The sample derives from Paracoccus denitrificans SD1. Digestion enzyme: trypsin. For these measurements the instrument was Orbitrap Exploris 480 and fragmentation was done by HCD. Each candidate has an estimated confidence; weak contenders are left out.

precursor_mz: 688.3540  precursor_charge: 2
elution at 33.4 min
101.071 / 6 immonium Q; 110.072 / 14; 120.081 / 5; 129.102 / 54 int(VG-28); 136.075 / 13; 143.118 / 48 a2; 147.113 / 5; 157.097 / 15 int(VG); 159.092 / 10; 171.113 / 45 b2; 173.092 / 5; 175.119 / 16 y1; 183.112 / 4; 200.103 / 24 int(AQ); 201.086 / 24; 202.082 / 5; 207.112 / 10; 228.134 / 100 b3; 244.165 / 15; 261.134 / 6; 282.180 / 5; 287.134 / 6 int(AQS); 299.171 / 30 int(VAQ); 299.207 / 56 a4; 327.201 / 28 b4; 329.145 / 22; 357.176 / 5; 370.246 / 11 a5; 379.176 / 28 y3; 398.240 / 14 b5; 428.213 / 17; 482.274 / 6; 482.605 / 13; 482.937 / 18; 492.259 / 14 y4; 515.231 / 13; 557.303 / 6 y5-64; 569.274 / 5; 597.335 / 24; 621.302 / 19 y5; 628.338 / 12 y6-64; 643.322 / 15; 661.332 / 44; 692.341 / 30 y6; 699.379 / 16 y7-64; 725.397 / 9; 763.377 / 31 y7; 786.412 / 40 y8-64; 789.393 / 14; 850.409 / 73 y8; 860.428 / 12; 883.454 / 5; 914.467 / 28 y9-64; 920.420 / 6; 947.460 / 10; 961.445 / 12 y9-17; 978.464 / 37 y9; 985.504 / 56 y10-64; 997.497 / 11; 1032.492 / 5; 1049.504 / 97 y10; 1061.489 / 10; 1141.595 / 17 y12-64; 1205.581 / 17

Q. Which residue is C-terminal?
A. Arginine (R)

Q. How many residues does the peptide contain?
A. 14 residues long.

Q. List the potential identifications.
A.
* AVGVAQSAAEIGM(+15.99)R - 99%
Apparently also in the isolation window: EALNSAQPELM(+15.99)R [z=2] - b2 at 201.086, b4 at 428.213, y5 at 661.332, y6 at 789.393, y7 at 860.428, y8 at 947.460